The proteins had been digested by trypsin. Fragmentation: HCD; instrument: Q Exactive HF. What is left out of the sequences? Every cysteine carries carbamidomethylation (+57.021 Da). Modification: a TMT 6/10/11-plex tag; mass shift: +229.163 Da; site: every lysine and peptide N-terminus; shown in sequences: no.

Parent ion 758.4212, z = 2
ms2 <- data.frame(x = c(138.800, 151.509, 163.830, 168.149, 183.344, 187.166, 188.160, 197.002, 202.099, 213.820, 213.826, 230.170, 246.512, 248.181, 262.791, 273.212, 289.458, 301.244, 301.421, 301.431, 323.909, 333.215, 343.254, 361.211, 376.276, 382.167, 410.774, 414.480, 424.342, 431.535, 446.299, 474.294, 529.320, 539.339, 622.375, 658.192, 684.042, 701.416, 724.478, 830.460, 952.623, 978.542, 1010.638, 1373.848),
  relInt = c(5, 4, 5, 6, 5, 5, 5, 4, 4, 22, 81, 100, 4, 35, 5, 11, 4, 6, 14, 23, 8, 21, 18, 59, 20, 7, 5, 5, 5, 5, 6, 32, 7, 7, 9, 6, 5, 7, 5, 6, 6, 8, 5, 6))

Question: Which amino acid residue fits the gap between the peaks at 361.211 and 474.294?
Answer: The gap comes to 113.083. The residue that fits is leucine or isoleucine (L/I), residue mass 113.084.

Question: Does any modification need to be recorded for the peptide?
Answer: Yes, report oxidation on M6.

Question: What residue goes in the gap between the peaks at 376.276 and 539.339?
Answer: The difference is 163.063, which corresponds to tyrosine (Y), residue mass 163.063.

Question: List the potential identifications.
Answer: MIVQEM(+15.99)YK
Reliability: 99%

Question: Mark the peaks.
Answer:
| m/z | ion |
|---|---|
| 376.276 | y1 |
| 539.339 | y2 |
| 361.211 | b1 |
| 474.294 | b2 |
| 701.416 | b4 |
| 830.460 | b5 |
| 622.375 | y3-CH4SO |
| 978.542 | y6-CH4SO |
| 333.215 | a1 |
| 446.299 | a2 |
| 230.170 | whole tag |